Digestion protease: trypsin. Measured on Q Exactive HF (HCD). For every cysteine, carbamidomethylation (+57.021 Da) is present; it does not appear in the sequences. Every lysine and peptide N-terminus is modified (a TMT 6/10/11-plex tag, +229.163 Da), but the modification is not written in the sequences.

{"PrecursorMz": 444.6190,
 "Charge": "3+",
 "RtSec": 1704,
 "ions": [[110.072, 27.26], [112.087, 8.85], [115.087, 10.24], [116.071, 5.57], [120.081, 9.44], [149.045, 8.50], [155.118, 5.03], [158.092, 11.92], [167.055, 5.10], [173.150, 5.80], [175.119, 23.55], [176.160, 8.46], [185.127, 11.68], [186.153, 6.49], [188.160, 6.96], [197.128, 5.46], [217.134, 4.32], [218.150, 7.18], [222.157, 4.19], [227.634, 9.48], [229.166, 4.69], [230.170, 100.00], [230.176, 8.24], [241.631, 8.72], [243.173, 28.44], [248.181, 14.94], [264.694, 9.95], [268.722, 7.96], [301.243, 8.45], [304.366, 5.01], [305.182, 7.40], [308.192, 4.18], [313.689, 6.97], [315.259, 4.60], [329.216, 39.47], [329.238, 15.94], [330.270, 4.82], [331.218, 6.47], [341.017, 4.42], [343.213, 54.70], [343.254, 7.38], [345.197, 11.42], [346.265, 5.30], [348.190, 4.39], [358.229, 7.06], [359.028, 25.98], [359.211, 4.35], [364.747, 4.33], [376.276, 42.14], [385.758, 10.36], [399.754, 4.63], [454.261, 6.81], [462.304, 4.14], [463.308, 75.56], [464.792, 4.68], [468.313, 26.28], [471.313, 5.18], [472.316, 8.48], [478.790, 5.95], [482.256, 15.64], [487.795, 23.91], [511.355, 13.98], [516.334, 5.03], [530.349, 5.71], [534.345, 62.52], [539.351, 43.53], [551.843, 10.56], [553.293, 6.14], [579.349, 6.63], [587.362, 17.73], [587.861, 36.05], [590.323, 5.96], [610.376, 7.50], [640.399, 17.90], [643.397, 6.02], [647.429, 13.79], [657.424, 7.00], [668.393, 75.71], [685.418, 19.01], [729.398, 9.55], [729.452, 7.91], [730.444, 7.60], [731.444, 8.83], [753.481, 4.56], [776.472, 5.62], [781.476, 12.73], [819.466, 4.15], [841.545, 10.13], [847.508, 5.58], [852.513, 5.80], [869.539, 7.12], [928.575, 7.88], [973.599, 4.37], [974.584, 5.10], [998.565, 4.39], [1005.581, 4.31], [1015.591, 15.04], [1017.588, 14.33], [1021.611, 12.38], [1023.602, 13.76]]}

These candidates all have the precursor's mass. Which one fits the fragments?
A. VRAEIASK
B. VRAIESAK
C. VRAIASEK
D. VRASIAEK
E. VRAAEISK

A, VRAEIASK.

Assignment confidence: 99%
Matched peaks: imm. R-NH3 at 112.087; tag ion at 230.170; b(2)^2 at 243.173; a(1) at 301.243; b(1) at 329.238; b(4)^2 at 343.213; y(1) at 376.276; b(5)^2 at 399.754; y(2) at 463.308; b(2)-NH3 at 468.313; b(7)^2 at 478.790; y(3)-H2O at 516.334; y(3) at 534.345; b(3)-NH3 at 539.351; y(4) at 647.429; a(4) at 657.424; b(4)-NH3 at 668.393; b(4) at 685.418; y(5) at 776.472; b(5)-NH3 at 781.476; a(6) at 841.545; y(6) at 847.508; b(6)-NH3 at 852.513; b(6) at 869.539